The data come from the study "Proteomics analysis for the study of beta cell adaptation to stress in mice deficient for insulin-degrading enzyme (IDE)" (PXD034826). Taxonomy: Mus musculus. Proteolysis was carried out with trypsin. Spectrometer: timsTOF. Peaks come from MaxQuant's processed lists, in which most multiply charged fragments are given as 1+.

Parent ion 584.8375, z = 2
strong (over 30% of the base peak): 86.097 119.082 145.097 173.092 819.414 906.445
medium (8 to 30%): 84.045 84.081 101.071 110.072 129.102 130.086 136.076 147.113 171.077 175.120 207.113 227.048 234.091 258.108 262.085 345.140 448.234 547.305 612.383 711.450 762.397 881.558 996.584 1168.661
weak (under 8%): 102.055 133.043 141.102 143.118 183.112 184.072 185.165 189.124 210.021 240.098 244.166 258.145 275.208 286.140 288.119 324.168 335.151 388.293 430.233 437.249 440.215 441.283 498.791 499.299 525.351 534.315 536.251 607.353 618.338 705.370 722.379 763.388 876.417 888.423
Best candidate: TADGIVSHLKK
Est. probability: 99%
Runners-up: -
Elemental formula: C51H89N15O16
Monoisotopic mass: 1167.6612 Da
Matched intensity: 45%
Bonds covered: 10 of 10
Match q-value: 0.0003
Protein: Protein disulfide-isomerase A3 (Pdia3, P27773)
Taxon: Mus musculus
Neutral mass: 1167.660 Da
Order not shown by the fragments: none
Annotation:
imm K-NH3	84.08
imm L/I	86.10
imm H	110.07
y(1)-H2O	129.10
y(1)-NH3	130.09
a(2)	145.10
y(1)	147.11
b(2)	173.09
y(2)	275.21
DGI internal	286.14
b(3)	288.12
VSH internal	324.17
b(4)	345.14
y(3)	388.29
IVSH internal	437.25
b(5)-H2O	440.22
y(8)(2+)	441.28
y(9)(2+)	498.79
y(4)	525.35
y(10)(2+)	534.32
y(5)	612.38
y(6)	711.45
y(8)	881.56
y(9)	996.58
precursor	1168.66